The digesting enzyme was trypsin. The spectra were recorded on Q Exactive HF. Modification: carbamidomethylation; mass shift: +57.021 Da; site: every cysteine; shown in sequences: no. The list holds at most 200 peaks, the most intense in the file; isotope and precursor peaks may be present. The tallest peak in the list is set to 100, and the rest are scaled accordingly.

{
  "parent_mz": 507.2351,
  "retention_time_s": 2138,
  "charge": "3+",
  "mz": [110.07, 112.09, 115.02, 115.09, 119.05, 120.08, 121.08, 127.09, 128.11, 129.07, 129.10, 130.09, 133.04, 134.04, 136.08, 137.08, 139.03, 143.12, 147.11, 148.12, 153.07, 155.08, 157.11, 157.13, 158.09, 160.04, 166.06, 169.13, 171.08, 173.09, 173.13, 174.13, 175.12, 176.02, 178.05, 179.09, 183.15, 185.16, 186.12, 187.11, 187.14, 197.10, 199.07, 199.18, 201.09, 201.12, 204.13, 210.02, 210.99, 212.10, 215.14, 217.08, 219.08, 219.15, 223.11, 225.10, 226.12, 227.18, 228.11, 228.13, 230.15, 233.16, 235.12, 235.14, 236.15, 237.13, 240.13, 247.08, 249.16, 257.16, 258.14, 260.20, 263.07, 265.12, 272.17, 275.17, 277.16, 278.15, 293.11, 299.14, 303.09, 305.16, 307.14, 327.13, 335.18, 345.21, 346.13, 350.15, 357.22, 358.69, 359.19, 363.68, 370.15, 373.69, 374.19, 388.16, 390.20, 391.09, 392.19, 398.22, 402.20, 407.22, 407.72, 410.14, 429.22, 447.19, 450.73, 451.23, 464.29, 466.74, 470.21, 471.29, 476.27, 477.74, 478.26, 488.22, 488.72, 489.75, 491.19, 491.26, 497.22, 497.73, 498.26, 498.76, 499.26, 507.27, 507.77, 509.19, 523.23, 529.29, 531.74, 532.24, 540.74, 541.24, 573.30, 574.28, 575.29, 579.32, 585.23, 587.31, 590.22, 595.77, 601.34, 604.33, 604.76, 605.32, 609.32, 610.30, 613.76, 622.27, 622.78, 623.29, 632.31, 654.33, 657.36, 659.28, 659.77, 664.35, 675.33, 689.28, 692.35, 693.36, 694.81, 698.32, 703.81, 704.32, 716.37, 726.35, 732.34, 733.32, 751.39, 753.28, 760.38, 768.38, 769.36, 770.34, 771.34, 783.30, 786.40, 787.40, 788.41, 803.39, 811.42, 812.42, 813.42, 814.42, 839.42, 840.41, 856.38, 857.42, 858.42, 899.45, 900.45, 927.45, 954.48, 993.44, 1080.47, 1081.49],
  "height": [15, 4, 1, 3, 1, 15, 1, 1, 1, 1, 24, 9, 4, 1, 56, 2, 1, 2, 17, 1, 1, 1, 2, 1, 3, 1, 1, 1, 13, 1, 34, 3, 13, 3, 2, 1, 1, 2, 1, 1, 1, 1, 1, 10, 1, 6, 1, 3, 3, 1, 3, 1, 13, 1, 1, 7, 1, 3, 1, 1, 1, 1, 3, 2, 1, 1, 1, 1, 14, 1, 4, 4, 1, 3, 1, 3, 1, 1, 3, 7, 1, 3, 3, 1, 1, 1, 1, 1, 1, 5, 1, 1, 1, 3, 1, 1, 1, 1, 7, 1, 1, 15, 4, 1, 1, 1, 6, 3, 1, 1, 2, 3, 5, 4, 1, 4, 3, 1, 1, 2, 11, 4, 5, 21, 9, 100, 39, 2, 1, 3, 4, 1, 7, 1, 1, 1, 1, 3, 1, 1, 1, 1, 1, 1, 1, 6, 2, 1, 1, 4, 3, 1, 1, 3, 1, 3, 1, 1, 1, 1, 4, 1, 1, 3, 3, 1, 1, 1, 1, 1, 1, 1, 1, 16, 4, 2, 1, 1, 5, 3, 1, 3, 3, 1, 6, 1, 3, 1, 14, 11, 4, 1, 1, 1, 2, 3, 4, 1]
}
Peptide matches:
1) IYYSHSDYVGGMK (confidence 0.99)
Molecular formula: C69H98N16O21S
Error: +1.4 ppm
Matched intensity: 28%
Bonds covered: 12 of 12
Measured neutral mass: 1518.683 Da
Order not shown by the fragments: none
Fragment assignments: 136.08 imm Y, 129.10 y1-H2O, 147.11 y1, 110.07 imm H, 249.16 a2, 856.38 y8, 497.22 y9²⁺, 130.09 y1-NH3, 392.19 y4, 540.74 y10²⁺, 622.27 y11²⁺, 531.74 y10-H2O²⁺, 497.73 y9²⁺ iso1, 488.22 y9-H2O²⁺, 769.36 y7, 1080.47 y10, 703.81 y12²⁺, 654.33 y6, 993.44 y9, 622.78 y11²⁺ iso1, 488.72 y9-H2O²⁺ iso1, 137.08 imm Y iso1, 491.26 y5, 532.24 y10-H2O²⁺ iso1, 541.24 y10²⁺ iso1, 278.15 y2, 335.18 y3, 277.16 b2, 388.16 int YSH, 370.15 int YSH-H2O, 733.32 b6-H2O, 704.32 y12²⁺ iso1, 694.81 y12-H2O²⁺, 613.76 y11-NH3²⁺, 148.12 y1 iso1